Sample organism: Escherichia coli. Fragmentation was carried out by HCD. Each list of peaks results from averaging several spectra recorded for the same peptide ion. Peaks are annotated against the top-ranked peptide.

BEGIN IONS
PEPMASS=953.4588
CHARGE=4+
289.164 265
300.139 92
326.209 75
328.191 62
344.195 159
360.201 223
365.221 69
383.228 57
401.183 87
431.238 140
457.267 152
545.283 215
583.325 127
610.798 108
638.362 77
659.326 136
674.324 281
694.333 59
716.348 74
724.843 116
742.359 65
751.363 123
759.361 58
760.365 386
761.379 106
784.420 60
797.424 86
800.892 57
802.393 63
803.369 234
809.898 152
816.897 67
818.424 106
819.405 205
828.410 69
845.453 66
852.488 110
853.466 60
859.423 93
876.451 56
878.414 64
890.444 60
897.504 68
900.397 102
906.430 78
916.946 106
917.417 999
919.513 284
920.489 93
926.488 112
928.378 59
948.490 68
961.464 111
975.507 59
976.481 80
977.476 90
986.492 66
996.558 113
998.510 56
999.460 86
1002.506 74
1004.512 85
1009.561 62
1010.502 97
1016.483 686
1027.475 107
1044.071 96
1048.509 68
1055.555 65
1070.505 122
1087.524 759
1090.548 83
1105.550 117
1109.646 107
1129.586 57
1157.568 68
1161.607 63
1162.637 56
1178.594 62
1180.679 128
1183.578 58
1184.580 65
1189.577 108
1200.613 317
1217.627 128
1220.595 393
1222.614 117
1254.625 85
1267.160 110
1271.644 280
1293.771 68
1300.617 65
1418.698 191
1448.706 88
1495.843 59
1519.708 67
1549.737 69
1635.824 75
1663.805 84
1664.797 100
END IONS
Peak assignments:
y3+ 289.164
y4+ 360.201
y6+ 545.283
y8+ 803.369
y9+ 917.417
y10+ 1016.483
y11+ 1087.524
y12+ 1200.613
y13+ 1271.644
y14+ 1418.698
y33+++ 1189.577
b3+ 344.195
b4+ 431.238
b6+ 674.324
b9+ 1004.512
b10+ 1105.550
b11+ 1220.595
b11++ 610.798
b12++ 659.326
b13+ 1448.706
b13++ 724.843
b14+ 1519.708
b14++ 760.365
b15++ 809.898
b16++ 859.423
b17++ 916.946
y9-NH3+ 900.397
y10-NH3+ 999.460
y11-NH3+ 1070.505
y12-NH3+ 1183.578
y13-NH3+ 1254.625
b7-H2O+ 784.420
b9-H2O+ 986.492
b12-NH3+ 1300.617
b13-NH3++ 716.348
b14-H2O++ 751.363
b15-H2O++ 800.892
internal PMA 300.139
internal VDW 401.183
y12-NH3+ 13C 1184.580
ID: MLVSQDKTTTDPMAVVDWINM[+15.9949]FALAVNEENAAGGR (highly likely); else MLVSQDKTTTDPMAVVDW[+15.9949]INMFALAVNEENAAGGR (less likely)
Positional isomers that this scan does not fully resolve.
Calculated mass: 3809.8063 Da
Matched intensity: 60%